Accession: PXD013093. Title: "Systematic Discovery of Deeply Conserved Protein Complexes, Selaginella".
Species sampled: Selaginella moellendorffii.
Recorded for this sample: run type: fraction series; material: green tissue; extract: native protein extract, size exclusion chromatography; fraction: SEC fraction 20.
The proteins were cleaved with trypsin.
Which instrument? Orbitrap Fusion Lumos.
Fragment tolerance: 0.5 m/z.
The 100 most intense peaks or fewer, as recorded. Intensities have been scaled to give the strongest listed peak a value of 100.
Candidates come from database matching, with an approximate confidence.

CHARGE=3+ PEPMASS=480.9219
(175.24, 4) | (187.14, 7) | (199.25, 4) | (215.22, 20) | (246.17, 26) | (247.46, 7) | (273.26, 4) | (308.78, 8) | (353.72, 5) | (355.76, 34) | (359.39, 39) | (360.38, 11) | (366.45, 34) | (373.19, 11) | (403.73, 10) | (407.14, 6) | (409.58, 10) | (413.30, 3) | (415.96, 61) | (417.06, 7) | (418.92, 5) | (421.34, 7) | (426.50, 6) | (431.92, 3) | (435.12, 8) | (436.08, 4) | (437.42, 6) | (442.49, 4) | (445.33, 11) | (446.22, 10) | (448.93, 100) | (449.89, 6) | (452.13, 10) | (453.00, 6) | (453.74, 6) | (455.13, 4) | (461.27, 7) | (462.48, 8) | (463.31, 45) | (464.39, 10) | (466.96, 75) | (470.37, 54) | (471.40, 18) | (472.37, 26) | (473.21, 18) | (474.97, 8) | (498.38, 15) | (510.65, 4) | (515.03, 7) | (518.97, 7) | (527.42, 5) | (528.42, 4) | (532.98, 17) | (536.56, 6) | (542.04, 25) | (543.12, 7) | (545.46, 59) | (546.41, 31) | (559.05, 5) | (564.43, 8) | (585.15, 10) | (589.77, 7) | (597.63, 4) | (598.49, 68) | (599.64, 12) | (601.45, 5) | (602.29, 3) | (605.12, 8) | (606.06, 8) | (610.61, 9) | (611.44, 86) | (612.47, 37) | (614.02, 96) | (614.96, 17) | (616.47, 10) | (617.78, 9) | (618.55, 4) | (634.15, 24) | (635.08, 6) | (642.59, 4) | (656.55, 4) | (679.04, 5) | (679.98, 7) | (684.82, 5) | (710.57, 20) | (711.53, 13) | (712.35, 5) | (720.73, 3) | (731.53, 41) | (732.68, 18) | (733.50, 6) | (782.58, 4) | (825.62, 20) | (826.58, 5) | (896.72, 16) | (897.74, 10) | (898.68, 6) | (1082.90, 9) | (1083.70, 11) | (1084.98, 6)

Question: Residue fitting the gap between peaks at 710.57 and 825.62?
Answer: The gap equals 115.05 and corresponds to aspartate (D), which has a residue mass of 115.03.

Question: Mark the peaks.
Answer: 175.24 = y1 +R; 246.17 = y2 +A; 359.39 = y3 +L; 545.46 = y4 +W; 616.47 = y5 +A; 731.53 = y6 +D; 366.45 = y6^2; 415.96 = y7^2 +V; 472.37 = y8^2 +L; 614.02 = y11^2 +PDA; 215.22 = b2 +VD; 498.38 = b5 +PDA; 611.44 = b6 +L; 710.57 = b7 +V; 355.76 = b7^2; 825.62 = b8 +D; 413.30 = b8^2; 448.93 = b9^2 +A; 542.04 = b10^2 +W; 634.15 = b12^2 +LA; 527.42 = y4-18; 605.12 = y11-18^2; 532.98 = b10-18^2; 470.37 = a5; 598.49 = b11^2 or y5-18; 360.38 = y3 iso1; 612.47 = b6 iso1; 732.68 = y6 iso1; 826.58 = b8 iso1

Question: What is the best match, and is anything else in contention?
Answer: VDPDALVDAWLAR
Confidence: 0.99

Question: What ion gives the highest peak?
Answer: The ion b9^2 gives the peak at m/z 448.93; it corresponds to the first 9 residues (VDPDALVDA), charge 2+.

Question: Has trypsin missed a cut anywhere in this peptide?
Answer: The peptide contains none.